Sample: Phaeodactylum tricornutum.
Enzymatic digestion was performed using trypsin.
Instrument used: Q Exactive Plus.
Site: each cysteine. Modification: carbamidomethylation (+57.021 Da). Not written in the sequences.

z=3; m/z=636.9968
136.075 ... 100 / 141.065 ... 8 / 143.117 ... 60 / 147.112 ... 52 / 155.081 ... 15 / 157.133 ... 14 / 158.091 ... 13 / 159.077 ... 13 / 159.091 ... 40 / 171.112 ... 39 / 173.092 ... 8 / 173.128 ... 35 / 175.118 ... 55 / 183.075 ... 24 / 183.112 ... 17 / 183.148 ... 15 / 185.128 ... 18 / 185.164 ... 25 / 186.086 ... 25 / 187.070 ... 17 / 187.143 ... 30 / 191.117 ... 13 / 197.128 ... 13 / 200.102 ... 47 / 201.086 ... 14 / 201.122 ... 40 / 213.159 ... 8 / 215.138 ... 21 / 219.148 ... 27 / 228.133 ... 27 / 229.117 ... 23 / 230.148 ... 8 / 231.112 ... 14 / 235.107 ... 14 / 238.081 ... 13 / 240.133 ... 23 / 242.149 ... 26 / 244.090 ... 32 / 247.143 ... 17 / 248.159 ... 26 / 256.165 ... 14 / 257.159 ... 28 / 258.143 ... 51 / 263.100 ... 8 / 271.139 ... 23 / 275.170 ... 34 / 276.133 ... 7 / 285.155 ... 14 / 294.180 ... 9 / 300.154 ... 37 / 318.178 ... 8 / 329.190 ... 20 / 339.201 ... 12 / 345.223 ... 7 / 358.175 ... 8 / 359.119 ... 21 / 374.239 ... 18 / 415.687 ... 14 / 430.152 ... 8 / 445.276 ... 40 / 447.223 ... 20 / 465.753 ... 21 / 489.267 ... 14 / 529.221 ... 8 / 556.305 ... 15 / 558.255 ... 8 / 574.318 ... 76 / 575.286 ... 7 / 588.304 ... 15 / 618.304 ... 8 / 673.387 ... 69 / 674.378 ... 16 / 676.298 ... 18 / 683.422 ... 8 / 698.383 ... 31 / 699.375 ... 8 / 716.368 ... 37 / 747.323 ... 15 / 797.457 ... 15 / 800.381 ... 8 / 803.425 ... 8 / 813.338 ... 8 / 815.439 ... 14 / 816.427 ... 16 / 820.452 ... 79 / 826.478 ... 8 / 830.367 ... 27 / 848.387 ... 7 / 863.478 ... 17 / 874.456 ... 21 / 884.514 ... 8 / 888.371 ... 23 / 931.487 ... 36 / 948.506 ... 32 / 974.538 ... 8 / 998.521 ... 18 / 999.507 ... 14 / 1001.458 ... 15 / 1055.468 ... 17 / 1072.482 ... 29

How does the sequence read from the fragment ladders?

The neutral mass is 1907.969 Da for the 3+ precursor at m/z 636.9968.

y series (read from the C-terminus; start 19.018, water plus a proton):
y1 147.112: +128.094 = K
y2 275.170: +128.058 = Q
y3 374.239: +99.069 = V
y4 445.276: +71.037 = A
y5 574.318: +129.042 = E
y6 673.387: +99.069 = V
y7 820.452: +147.065 = F
y8 948.506: +128.054 = Q
From the last y ion to the whole peptide (MH+): 960.47 = a gap that this step does not resolve

Start at 1.007 (a proton) and follow the b series from the N-terminus:
b2 171.112: +170.105 = possibly A + V, or G + L/I
b3 285.155: +114.043 = N
b5 529.221: +244.066 = possibly D + E
b6 676.298: +147.077 = F
b7 747.323: +71.025 = A
b8 848.387: +101.064 = T

Between the cleavages of b 848.387 and y 948.506, by the precursor mass: 113.09 = L/I

Putting the steps together: (170.105 Da)N(244.066 Da)FATLQFVEAVQK. This is not a full sequence. Mass does not tell L from I, so L stands for either.

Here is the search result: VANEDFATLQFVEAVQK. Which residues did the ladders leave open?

VA weighs 170.106, for the gap of 170.105.
ED weighs 244.070, for the gap of 244.066.
Total: 1907.963 Da calculated, 1907.969 Da from the precursor.

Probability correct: 99%
Fragment matches: 143.117 is a2, 147.112 is y1, 171.112 is b2, 257.159 is a3, 258.143 is y2-NH3, 275.170 is y2, 285.155 is b3, 300.154 is internal VEA, 359.119 is internal NED, 374.239 is y3, 445.276 is y4, 447.223 is internal FVEA, 465.753 is y8-H2O^2, 529.221 is b5, 556.305 is y5-H2O, 574.318 is y5, 673.387 is y6, 676.298 is b6, 747.323 is b7, 803.425 is y7-NH3, 820.452 is y7, 830.367 is b8-H2O, 848.387 is b8, 931.487 is y8-NH3, 948.506 is y8, 1072.482 is b10-NH3